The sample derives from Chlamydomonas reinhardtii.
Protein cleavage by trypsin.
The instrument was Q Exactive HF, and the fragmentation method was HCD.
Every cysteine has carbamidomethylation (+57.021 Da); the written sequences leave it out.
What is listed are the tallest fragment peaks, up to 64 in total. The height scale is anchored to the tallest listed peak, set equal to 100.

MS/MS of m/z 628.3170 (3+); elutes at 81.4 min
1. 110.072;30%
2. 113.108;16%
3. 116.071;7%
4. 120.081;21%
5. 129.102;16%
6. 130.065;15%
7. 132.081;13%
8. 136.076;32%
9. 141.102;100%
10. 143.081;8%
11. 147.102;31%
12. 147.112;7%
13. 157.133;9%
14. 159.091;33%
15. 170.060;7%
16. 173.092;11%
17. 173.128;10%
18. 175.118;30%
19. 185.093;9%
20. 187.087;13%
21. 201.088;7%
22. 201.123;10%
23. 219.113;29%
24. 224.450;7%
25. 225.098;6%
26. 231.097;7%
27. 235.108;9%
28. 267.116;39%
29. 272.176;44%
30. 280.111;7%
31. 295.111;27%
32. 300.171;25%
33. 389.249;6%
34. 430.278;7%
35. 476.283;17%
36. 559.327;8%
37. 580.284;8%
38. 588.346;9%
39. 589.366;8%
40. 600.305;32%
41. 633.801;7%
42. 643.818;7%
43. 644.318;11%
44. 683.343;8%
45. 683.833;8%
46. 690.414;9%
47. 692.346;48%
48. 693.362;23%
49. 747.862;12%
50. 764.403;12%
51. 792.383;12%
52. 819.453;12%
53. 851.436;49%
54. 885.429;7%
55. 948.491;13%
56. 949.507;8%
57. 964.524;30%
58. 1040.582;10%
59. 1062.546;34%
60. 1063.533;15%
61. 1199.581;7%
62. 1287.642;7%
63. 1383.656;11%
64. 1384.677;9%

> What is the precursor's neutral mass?
It is 1881.929 Da, since (m/z − 1.00728) × 3 gives that value.

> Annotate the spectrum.
y1 175.118
y3 389.249
y4 476.283
y5 589.366
y6 690.414
y7 819.453
y8 948.491
y9 1062.546
y10 1199.581
y10²⁺ 600.305
y11²⁺ 643.818
y12²⁺ 692.346
y14²⁺ 792.383
y15²⁺ 885.429
b2 300.171
y12-H2O²⁺ 683.343
y12-NH3²⁺ 683.833
y13-H2O²⁺ 747.862
a2 272.176
imm(H) 110.072
imm(W) 159.091
y11²⁺ isotope 644.318

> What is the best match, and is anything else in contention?
IWAEPSHNEETLSTLR - 99%

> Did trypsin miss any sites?
The peptide contains none.

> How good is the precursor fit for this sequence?
The mass error is +3.8 ppm, as the calculated m/z is 628.3146.

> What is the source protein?
Kinesin-like protein KLP1 (KLP1, P46870), residues 312 to 327; number of other genes with the same peptide: 1.